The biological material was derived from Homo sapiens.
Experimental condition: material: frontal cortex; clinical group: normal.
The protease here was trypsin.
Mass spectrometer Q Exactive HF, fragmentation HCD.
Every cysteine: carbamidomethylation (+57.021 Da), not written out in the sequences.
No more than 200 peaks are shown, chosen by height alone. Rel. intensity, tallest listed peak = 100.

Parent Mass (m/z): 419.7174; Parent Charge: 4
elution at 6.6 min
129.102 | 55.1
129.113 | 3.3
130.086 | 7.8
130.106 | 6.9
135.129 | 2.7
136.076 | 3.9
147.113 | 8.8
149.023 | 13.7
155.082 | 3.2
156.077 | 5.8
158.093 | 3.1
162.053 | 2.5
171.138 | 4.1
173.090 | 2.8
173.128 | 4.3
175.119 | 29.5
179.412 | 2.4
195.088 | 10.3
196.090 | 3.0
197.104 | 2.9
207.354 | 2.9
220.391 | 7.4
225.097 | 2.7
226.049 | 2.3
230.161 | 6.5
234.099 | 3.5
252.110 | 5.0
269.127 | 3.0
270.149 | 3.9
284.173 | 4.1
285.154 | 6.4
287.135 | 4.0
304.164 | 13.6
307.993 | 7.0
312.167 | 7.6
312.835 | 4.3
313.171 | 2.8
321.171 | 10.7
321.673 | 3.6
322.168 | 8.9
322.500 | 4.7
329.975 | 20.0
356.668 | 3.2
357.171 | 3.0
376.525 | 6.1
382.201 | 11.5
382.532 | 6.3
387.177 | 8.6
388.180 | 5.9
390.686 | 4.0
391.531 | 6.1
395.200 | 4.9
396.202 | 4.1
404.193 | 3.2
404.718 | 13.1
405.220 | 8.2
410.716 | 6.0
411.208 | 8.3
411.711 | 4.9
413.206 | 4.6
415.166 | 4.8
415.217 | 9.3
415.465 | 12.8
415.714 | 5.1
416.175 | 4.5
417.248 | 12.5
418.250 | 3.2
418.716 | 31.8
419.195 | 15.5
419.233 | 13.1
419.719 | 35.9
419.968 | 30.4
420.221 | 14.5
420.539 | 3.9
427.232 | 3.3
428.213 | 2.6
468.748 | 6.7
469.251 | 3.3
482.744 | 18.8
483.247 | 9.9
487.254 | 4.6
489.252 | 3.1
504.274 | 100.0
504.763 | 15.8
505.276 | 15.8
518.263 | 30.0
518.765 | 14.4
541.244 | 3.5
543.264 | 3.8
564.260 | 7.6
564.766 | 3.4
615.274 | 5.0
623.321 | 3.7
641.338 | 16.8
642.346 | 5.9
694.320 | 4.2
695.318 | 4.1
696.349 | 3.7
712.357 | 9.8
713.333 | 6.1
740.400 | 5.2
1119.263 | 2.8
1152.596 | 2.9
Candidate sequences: {"GRGSRGQHQAHSLER": "very high"}
PTMs: none
Elemental formula: C66H110N30O22
Intensity explained: 48%
From protein: Myelin proteolipid protein (PLP1, P60201)
Protein positions: 123-137
Order not fixed by the main ion series: G1-Q7, H8-Q9
Ions assigned:
129.113  imm R
158.093  y1-NH3
175.119  y1
197.104  b2-NH3
225.097  int(HS)
287.135  y2-NH3
304.164  y2
312.167  y5-H2O^2+
321.171  y5^2+
321.673  y5^2+ isotope
322.168  b9^3+
322.500  b9^3+ isotope
391.531  b11^3+
415.217  prec-H2O^4+
415.465  prec-NH3^4+
415.714  prec-NH3^4+ isotope
417.248  y3
418.250  y3 isotope
419.719  prec^4+
419.968  prec^4+ isotope
420.221  prec^4+ 2nd isotope
482.744  b9^2+
483.247  b9^2+ isotope
487.254  y4-NH3
489.252  y8^2+
504.274  y4
505.276  y4 isotope
518.263  b10^2+
518.765  b10^2+ isotope
623.321  y5-H2O
641.338  y5
642.346  y5 isotope